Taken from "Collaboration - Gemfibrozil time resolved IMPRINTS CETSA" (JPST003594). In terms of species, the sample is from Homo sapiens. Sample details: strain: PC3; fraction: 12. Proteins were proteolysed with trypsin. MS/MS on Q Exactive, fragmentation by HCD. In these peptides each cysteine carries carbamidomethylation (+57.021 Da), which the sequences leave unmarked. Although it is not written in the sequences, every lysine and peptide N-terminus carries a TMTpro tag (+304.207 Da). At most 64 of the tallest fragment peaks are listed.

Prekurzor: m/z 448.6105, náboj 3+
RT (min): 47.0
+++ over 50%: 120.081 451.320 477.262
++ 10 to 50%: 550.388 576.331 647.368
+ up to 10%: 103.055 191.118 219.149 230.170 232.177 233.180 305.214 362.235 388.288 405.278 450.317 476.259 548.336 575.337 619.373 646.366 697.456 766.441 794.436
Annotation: imm(F) (120.081); cleaved tag (305.214); b1 (362.235); y1 (451.320); b2 (477.262); a3 (548.336); y2 (550.388); b3 (576.331); a4 (619.373); b4 (647.368); y3 (697.456); a5 (766.441); b5 (794.436)
Likeliest peptide: GDVAFVK - very high, 99%
PTMs: only the fixed ones; Theoretical neutral mass: 1342.8106 Da; Error: -0.7 ppm; Intensity explained: 91%; Bond coverage: 6 of 6